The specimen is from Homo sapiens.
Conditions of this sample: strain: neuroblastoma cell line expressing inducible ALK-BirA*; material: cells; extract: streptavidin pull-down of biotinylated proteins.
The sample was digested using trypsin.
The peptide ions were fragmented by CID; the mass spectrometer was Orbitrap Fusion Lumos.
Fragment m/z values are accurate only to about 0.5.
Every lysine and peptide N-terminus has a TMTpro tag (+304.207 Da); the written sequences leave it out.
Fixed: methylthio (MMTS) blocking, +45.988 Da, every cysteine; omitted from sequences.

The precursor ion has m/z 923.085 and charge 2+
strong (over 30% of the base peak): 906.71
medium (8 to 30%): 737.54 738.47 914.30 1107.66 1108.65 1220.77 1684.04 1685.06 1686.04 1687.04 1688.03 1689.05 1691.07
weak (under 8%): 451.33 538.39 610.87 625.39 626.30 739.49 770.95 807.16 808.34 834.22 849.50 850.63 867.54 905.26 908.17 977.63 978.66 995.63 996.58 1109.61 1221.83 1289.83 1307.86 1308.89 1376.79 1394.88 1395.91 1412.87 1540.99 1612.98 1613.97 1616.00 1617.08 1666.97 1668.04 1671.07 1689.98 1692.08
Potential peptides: {"KLQELSSK": 0.99}
Modifications: only the fixed ones; Theoretical neutral mass: 1844.1553 Da; Source protein: Fatty acid synthase (FASN, P49327); Position in protein: 2186-2193; Organism: Homo sapiens; Neutral mass: 1844.155 Da
Fragment matches: 451.33 = y1+ | 538.39 = y2+ | 625.39 = y3+ | 626.30 = y3+ iso1 | 737.54 = b1+ | 738.47 = y4+ | 739.49 = y4+ iso1 | 849.50 = y5-H2O+ | 850.63 = b2+ | 867.54 = y5+ | 914.30 = precursor-H2O++ | 978.66 = b3+ | 995.63 = y6+ | 996.58 = y6+ iso1 | 1107.66 = b4+ | 1108.65 = y7+ | 1109.61 = y7+ iso1 | 1220.77 = b5+ | 1221.83 = b5+ iso1 | 1289.83 = b6-H2O+ | 1307.86 = b6+ | 1308.89 = b6+ iso1 | 1376.79 = b7-H2O+ | 1394.88 = b7+ | 1395.91 = b7+ iso1